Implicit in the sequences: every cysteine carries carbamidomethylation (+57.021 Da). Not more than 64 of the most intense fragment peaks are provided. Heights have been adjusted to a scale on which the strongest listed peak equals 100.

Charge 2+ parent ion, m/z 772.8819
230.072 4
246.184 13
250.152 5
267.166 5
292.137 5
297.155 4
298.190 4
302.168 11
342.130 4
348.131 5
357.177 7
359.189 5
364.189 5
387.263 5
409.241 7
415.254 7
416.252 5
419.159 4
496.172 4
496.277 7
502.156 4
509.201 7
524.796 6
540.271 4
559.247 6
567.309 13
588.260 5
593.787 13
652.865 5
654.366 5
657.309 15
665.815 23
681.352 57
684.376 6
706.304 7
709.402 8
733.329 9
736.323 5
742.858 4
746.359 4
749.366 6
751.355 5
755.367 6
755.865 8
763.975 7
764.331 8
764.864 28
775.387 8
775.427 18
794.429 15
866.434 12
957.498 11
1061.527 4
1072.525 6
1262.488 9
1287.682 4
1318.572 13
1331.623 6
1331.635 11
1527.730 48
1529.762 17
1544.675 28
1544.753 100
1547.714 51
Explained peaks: 1544.753: prec, 681.352: y6, 665.815: y12²⁺, 794.429: y7, 657.309: y12-NH3²⁺, 246.184: y2, 567.309: y5, 593.787: y10²⁺, 957.498: y8, 302.168: b3, 409.241: y3, 496.277: y4, 1072.525: y9, 588.260: b6, 359.189: b4
Candidate: TLSGNDYINASYVK (prob. 0.99)
Modifications: none
Theoretical neutral mass: 1543.7518 Da
Mass error: -1.7 ppm
Share of listed intensity explained: 40%
Bonds covered: 11 of 13
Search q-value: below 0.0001
Protein match: Tyrosine-protein phosphatase 1 (PTP1, P25044)
Residues: 73-86
Order not shown by the fragments: T1-L2, V13-K14

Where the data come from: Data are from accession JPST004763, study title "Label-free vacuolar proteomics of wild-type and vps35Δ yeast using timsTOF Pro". Sample origin: Saccharomyces cerevisiae. Conditions of this sample: strain: BY4741; material: isolated vacuoles; genotype: vps35 deletion; time: stationary phase. The proteins underwent trypsin digestion. The mass spectrometer was timsTOF Pro.